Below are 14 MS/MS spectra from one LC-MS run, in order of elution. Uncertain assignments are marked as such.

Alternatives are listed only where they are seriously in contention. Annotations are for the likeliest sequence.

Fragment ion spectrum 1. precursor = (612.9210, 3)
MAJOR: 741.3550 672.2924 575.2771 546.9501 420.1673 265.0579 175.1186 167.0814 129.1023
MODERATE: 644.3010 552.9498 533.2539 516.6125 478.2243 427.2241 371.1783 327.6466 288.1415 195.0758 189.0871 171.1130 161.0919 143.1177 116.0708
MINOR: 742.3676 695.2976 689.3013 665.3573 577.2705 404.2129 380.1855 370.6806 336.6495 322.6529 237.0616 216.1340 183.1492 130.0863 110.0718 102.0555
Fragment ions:
y1 +R: 175.1186
y4 +TSD: 478.2243
y5 +P: 575.2771
y5^2: 288.1415
y7^2 +PS[Phospho]: 420.1673
b2 +TS: 189.0871
b4 +SK: 404.2129
b5 +E: 533.2539
y6-H3PO4: 644.3010
y6-H3PO4^2: 322.6529
y7-H3PO4: 741.3550
y7-H3PO4^2: 371.1783
b7-H3PO4: 689.3013
a2: 161.0919
internal-SK: 216.1340
internal-S[Phospho]P-CO: 237.0616
internal-S[Phospho]P: 265.0579
immonium E: 102.0555
Call: TSSKESS[Phospho]PIPS[Phospho]PTSDR as its M+1 isotope [leaning, 80%] / TSSKES[Phospho]SPIPS[Phospho]PTSDR as its M+1 isotope [doubtful, 15%]

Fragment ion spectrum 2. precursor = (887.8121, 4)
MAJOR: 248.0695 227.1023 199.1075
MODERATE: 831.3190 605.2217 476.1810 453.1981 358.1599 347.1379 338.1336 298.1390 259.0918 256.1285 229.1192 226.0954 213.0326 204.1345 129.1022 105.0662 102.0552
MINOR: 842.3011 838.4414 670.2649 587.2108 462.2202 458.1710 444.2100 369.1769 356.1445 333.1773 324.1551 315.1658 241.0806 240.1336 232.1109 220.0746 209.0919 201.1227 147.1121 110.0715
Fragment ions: none
Call: none found

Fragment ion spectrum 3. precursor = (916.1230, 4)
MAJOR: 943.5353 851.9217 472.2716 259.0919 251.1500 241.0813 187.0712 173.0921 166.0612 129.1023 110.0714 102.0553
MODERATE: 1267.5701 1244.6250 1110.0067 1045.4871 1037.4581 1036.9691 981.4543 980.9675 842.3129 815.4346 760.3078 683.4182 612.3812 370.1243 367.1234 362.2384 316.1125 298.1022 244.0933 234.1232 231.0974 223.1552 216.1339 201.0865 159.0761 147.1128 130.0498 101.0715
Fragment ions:
y1 +K: 147.1128
y3 +SK: 362.2384
y5 +HL: 612.3812
y6 +A: 683.4182
y8 +PY: 943.5353
y8^2: 472.2716
y11 +ADD: 1244.6250
y16^2: 851.9217
y18^2 +EE: 980.9675
y19^2 +E: 1045.4871
y20^2 +E: 1110.0067
y23^2 +GEE: 1267.5701
b2 +AE: 201.0865
y1-H2O: 129.1023
y19-NH3^2: 1036.9691
b8-H3PO4: 842.3129
a2: 173.0921
internal-GEG: 244.0933
internal-EEG-H2O: 298.1022
internal-EEG: 316.1125
immonium Q: 101.0715
immonium E: 102.0553
immonium H: 110.0714
Call: AEQGS[Phospho]EEEGEGEEEEEEGGESKADDPYAHLSKK as its M+2 isotope [fairly confident, 90%]
Mods: phosphorylation on S5; Molecular formula: C145H220N39O70P; Calculated monoisotopic mass: 3658.4592 Da

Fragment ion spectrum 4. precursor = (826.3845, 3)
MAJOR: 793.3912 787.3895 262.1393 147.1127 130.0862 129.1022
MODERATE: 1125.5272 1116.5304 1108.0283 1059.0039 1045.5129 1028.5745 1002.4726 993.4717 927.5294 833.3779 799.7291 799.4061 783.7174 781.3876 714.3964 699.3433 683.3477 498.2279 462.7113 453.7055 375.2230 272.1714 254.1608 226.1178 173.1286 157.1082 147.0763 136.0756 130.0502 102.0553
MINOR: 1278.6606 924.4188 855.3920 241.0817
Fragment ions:
y1 +K: 147.1127
y2 +D: 262.1393
y3 +L: 375.2230
y6 +PIE: 714.3964
y8 +GR: 927.5294
y9 +T: 1028.5745
y11 +SY: 1278.6606
y12^2 +S: 683.3477
b2 +RP: 254.1608
b7: 699.3433
y1-H2O: 129.1022
y1-NH3: 130.0862
y17-NH3^2: 924.4188
b9-H3PO4: 855.3920
b20-H3PO4^2: 1002.4726
b21-H3PO4^2: 1059.0039
b22-H3PO4^2: 1116.5304
parent-H3PO4^3: 793.3912
immonium E: 102.0553
immonium Y: 136.0756
Call: RPPSSSSSS[Phospho]SASSYTGRPIELDK as its M+1 isotope [doubtful, 30%] / RPPSSSSS[Phospho]SSASSYTGRPIELDK as its M+1 isotope [doubtful, 25%] / RPPSSSSSSS[Phospho]ASSYTGRPIELDK as its M+1 isotope [doubtful, 20%] / RPPSSSSSSSAS[Phospho]SYTGRPIELDK as its M+1 isotope [doubtful, 5%]

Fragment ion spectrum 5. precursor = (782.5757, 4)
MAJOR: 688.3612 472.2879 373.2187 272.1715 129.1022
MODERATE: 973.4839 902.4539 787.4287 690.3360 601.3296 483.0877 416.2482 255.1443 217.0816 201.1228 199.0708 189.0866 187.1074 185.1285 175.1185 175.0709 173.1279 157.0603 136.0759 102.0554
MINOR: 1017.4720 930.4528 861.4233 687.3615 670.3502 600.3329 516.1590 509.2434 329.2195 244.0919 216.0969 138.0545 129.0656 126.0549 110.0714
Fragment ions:
y1 +R: 175.1185
y2 +P: 272.1715
y3 +T: 373.2187
y4 +V: 472.2879
y5 +E: 601.3296
y6 +S: 688.3612
y7 +V: 787.4287
y8 +D: 902.4539
y9 +A: 973.4839
b3 +KVT: 329.2195
b4 +S: 416.2482
b6 +PS: 600.3329
b7 +S: 687.3615
b9 +SS: 861.4233
y2-NH3: 255.1443
b10-H3PO4: 930.4528
b11-H3PO4: 1017.4720
b11-H3PO4^2: 509.2434
internal-SS-H2O: 157.0603
internal-VT-CO: 173.1279
internal-SS: 175.0709
internal-VS: 187.1074
internal-TS: 189.0866
internal-SE-H2O: 199.0708
internal-VT: 201.1228
internal-SE: 217.0816
immonium E: 102.0554
Call: KVTSPSSSSS[Phospho]SSSSDSESDDEADVSEVTPR as its M+1 isotope [doubtful, 30%] / KVTSPSSSSSS[Phospho]SSSDSESDDEADVSEVTPR as its M+1 isotope [doubtful, 20%] / KVTSPSSS[Phospho]SSSSSSDSESDDEADVSEVTPR as its M+1 isotope [doubtful, 10%] / KVTSPSSSS[Phospho]SSSSSDSESDDEADVSEVTPR as its M+1 isotope [doubtful, 5%]

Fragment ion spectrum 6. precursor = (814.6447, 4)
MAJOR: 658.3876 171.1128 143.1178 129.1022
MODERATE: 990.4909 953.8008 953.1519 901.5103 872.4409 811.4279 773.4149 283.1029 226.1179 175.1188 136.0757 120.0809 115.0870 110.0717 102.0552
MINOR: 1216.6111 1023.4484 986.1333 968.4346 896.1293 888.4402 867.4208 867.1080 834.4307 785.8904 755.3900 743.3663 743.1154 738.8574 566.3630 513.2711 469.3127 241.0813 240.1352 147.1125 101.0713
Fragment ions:
y1 +R: 175.1188
y6: 658.3876
y7 +D: 773.4149
y8 +K: 901.5103
y21^3: 755.3900
y23^3 +PA: 811.4279
b2 +GL: 171.1128
a2: 143.1178
immonium Q: 101.0713
immonium E: 102.0552
immonium H: 110.0717
Call: GLEGNANS[Phospho]PAHLRGPEQTSGQTAKDPSVSIR as its M+1 isotope [tentative, 55%] / GLEGNANSPAHLRGPEQTS[Phospho]GQTAKDPSVSIR as its M+1 isotope [doubtful, 10%] / GLEGNANSPAHLRGPEQTSGQT[Phospho]AKDPSVSIR as its M+1 isotope [doubtful, 5%] / GLEGNANSPAHLRGPEQT[Phospho]SGQTAKDPSVSIR as its M+1 isotope [doubtful, 5%]

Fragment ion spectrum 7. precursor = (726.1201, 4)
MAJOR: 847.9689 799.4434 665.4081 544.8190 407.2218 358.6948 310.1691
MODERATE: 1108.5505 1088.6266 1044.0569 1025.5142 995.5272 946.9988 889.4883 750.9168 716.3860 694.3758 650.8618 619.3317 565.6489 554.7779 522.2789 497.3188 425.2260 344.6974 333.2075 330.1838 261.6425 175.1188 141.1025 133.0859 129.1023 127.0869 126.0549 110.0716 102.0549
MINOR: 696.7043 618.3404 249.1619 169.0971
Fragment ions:
y1 +R: 175.1188
y11: 1088.6266
y11^2: 544.8190
y13^2 +PD: 650.8618
y14^2 +S: 694.3758
y15^2 +L: 750.9168
y16^2 +P: 799.4434
y17^2 +P: 847.9689
y17^3: 565.6489
b5: 425.2260
b6 +P: 522.2789
b6^2: 261.6425
b7 +P: 619.3317
b7^2: 310.1691
b8 +P: 716.3860
b8^2: 358.6948
b9^2 +P: 407.2218
b11 +PD: 1025.5142
y18-H3PO4^2: 889.4883
y19-H3PO4^2: 946.9988
y20-H3PO4^2: 995.5272
y21-H3PO4^2: 1044.0569
b12-H3PO4: 1108.5505
b12-H3PO4^2: 554.7779
a2: 127.0869
internal-PA-CO: 141.1025
internal-PA: 169.0971
Call: GPGGRPPPPPDT[Phospho]PPLSPDGPARLPAPGPR as its M+1 isotope [confident, 98%]
Mods: phosphorylation on T12; Molecular formula: C126H199N38O39P; Calculated monoisotopic mass: 2899.4494 Da

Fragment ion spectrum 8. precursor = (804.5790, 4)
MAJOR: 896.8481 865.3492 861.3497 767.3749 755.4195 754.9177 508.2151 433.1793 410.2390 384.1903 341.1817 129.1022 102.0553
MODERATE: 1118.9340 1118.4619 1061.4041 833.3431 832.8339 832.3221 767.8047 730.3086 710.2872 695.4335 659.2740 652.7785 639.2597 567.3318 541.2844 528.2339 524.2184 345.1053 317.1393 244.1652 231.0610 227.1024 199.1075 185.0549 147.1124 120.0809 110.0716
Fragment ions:
y1 +K: 147.1124
y2 +P: 244.1652
y4 +PS[Phospho]: 508.2151
y5 +M: 639.2597
y7 +PE: 865.3492
y7^2: 433.1793
b2 +RC[Carbamidomethyl]: 317.1393
b4 +PN: 528.2339
b5 +M: 659.2740
b6 +A: 730.3086
b7 +M: 861.3497
b11^2: 652.7785
b12^2 +D: 710.2872
b13^2 +D: 767.8047
b14^2 +E: 832.3221
b15^2 +E: 896.8481
b18^2 +VDD: 1061.4041
y1-H2O: 129.1022
y4-H3PO4: 410.2390
y5-H3PO4: 541.2844
y7-H3PO4: 767.3749
y7-H3PO4^2: 384.1903
internal-PE-CO: 199.1075
internal-PE: 227.1024
internal-DD: 231.0610
internal-DDN: 345.1053
immonium E: 102.0553
Call: RC[Carbamidomethyl]PNMAMKEADDDEEVDDNIPEMPS[Phospho]PK as its M+2 isotope [leaning, 75%] / RC[Carbamidomethyl]PNMAMKEADDDEEVDDN[Deamidated]IPEMPS[Phospho]PK as its M+1 isotope [doubtful, 25%]

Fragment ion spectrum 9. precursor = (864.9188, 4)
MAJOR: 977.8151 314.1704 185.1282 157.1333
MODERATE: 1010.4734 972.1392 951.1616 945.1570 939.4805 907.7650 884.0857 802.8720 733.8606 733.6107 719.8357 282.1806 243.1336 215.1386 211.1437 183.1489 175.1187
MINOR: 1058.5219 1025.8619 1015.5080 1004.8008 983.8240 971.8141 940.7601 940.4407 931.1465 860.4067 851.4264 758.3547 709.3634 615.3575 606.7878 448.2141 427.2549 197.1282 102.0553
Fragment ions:
y1 +R: 175.1187
y4 +GSE: 448.2141
y11^2: 606.7878
y13^2 +PE: 719.8357
y27^3: 1010.4734
b2 +AL: 185.1282
b3 +E: 314.1704
b4 +L: 427.2549
y15-H3PO4^2: 802.8720
a2: 157.1333
parent-NH3^4: 860.4067
internal-LP-CO: 183.1489
internal-LP: 211.1437
internal-LE-CO: 215.1386
internal-LE: 243.1336
internal-PLA: 282.1806
immonium E: 102.0553
Call: ALELPLAASSIPRPRT[Phospho]PS[Phospho]PESHRSPAEGSER as its M+1 isotope [tentative, 45%] / ALELPLAAS[Phospho]SIPRPRTPS[Phospho]PESHRSPAEGSER as its M+1 isotope [doubtful, 20%] / ALELPLAASS[Phospho]IPRPRTPS[Phospho]PESHRSPAEGSER as its M+1 isotope [doubtful, 20%]

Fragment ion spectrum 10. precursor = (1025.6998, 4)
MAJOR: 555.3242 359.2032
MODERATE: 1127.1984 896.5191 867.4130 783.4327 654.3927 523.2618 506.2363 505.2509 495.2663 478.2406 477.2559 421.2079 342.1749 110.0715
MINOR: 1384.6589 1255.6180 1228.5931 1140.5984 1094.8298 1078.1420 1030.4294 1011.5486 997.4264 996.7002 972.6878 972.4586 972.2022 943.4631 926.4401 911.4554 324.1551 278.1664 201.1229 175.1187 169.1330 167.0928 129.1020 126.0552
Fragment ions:
y1 +R: 175.1187
y3 +PS: 359.2032
y5 +PV: 555.3242
y5^2: 278.1664
y6 +V: 654.3927
y7 +E: 783.4327
y8 +L: 896.5191
y9 +D: 1011.5486
y10 +E: 1140.5984
y11 +D: 1255.6180
y12 +E: 1384.6589
b5: 523.2618
b9: 943.4631
b18^2: 911.4554
y3-NH3: 342.1749
b5-H2O: 505.2509
b5-NH3: 506.2363
b9-NH3: 926.4401
b17-NH3^2: 867.4130
a5: 495.2663
internal-SL: 201.1229
internal-PPE: 324.1551
internal-PPPE: 421.2079
immonium H: 110.0715
Call: QSLGHPPPEPGPDRVADAKGDS[Phospho]ES[Phospho]EEDEDLEVPVPSR as its M+2 isotope [fairly confident, 90%]
Mods: phosphorylation on S22 and phosphorylation on S24; Molecular formula: C165H259N47O71P2; Calculated monoisotopic mass: 4096.7576 Da

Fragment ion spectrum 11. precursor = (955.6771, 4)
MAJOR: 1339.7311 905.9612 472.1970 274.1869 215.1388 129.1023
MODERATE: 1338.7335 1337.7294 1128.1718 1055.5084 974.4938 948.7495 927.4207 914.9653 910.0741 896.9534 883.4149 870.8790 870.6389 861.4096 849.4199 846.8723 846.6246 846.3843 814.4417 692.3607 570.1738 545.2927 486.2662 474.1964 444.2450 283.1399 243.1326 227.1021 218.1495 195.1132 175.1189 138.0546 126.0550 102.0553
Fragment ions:
y1 +R: 175.1189
y2 +V: 274.1869
y3^2 +D: 195.1132
y4 +P: 486.2662
b2 +EL: 243.1326
y8-H3PO4: 927.4207
y9-H3PO4: 1055.5084
a1: 102.0553
a2: 215.1388
Call: ELPPPSEEIKTGEDEDEEDNDALLKENES[Phospho]PDVR as its M+1 isotope [tentative, 55%]

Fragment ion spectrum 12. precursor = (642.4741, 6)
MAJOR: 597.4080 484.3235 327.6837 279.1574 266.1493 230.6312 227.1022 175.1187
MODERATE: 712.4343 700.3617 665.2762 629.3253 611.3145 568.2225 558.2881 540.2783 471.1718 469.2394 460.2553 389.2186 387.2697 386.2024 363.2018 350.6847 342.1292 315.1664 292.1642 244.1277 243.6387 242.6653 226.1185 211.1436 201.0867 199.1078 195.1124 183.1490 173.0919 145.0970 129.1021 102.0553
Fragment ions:
y1 +R: 175.1187
y3 +LV: 387.2697
y4 +P: 484.3235
y4^2: 242.6653
y5 +L: 597.4080
y6 +D: 712.4343
b2 +TA: 173.0919
b3 +A: 244.1277
b7: 558.2881
b8 +A: 629.3253
b9 +A: 700.3617
b3-H2O: 226.1185
b6-H2O: 469.2394
b7-H2O: 540.2783
b8-H2O: 611.3145
a2: 145.0970
internal-LP-CO: 183.1490
internal-PP: 195.1124
internal-EP-CO: 199.1078
internal-AE: 201.0867
internal-LP: 211.1436
internal-EP: 227.1022
internal-PPA: 266.1493
internal-PPP: 292.1642
internal-AATA: 315.1664
internal-EDP: 342.1292
internal-PPAP: 363.2018
internal-PPPP: 389.2186
internal-PPAPP: 460.2553
internal-PEED: 471.1718
internal-PPEED: 568.2225
internal-PPPEED: 665.2762
immonium E: 102.0553
Call: TAATAAAAAAEPPAPPPPPPPEEDPEQDS[Phospho]GPEDLPLVR as its M+1 isotope [fairly confident, 90%]
Mods: phosphorylation on S29; Molecular formula: C165H255N42O62P; Calculated monoisotopic mass: 3847.7830 Da

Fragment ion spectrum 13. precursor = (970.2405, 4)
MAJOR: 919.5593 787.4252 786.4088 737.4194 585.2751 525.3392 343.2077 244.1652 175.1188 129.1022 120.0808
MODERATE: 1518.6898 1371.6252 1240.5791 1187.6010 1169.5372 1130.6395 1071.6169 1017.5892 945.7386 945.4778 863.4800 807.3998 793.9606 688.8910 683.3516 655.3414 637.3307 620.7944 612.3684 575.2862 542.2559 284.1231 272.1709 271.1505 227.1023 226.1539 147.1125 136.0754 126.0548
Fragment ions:
y1 +R: 175.1188
y3 +PA: 343.2077
y14^2: 786.4088
b2 +NR: 271.1505
b6: 683.3516
b10: 1169.5372
b10^2: 585.2751
b11 +A: 1240.5791
b11^2: 620.7944
b12 +M: 1371.6252
b13 +F: 1518.6898
y13-H3PO4^2: 688.8910
y14-H3PO4^2: 737.4194
y15-H3PO4^2: 793.9606
y19-H3PO4^2: 1017.5892
y21-H3PO4^2: 1130.6395
internal-PE: 227.1023
internal-PEG: 284.1231
internal-PEGYK: 575.2862
immonium F: 120.0808
immonium Y: 136.0754
Call: NRPLSDEELDAMFPEGYKVLPPPAGYVPIRT[Phospho]PAR as its M+2 isotope [fairly confident, 90%]
Mods: phosphorylation on T31; Molecular formula: C172H268N45O53PS; Calculated monoisotopic mass: 3874.9117 Da

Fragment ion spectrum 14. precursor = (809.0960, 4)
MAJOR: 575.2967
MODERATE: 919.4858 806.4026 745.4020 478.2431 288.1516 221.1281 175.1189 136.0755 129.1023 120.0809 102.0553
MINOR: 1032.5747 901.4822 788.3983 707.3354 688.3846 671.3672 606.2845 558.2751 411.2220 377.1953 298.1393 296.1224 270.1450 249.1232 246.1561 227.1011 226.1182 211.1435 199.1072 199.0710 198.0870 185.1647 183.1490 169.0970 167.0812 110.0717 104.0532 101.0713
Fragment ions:
y1 +R: 175.1189
y2 +A: 246.1561
y3 +M: 377.1953
y4 +T: 478.2431
y5 +P: 575.2967
y5^2: 288.1516
y6 +L: 688.3846
y7 +G: 745.4020
b2 +TF: 249.1232
b5 +NKD: 606.2845
b6 +T: 707.3354
b7 +V: 806.4026
b8 +I: 919.4858
b9 +I: 1032.5747
y5-NH3: 558.2751
b7-H2O: 788.3983
b8-H2O: 901.4822
a2: 221.1281
internal-LP-CO: 183.1490
internal-PT: 199.1072
internal-LP: 211.1435
internal-EP: 227.1011
immonium Q: 101.0713
immonium E: 102.0553
immonium M: 104.0532
immonium F: 120.0809
Call: TFNKDTVIIVS[Phospho]EPS[Phospho]EDEES[Phospho]QGLPTMAR [fairly confident, 90%]
Mods: phosphorylation on S11, phosphorylation on S14 and phosphorylation on S19; Molecular formula: C127H208N33O57P3S; Calculated monoisotopic mass: 3232.3325 Da

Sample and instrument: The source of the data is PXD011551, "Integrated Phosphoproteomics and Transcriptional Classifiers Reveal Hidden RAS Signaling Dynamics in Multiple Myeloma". Sample organism: Homo sapiens. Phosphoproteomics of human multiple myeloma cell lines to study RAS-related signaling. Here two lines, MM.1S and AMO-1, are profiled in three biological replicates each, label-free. Sample conditions: health: multiple myeloma; strain: AMO-1; extract: phosphopeptide enrichment (Fe3+-IMAC). The protein sample was treated with trypsin for digestion. The instrument was Q Exactive Plus, and the fragmentation method was HCD.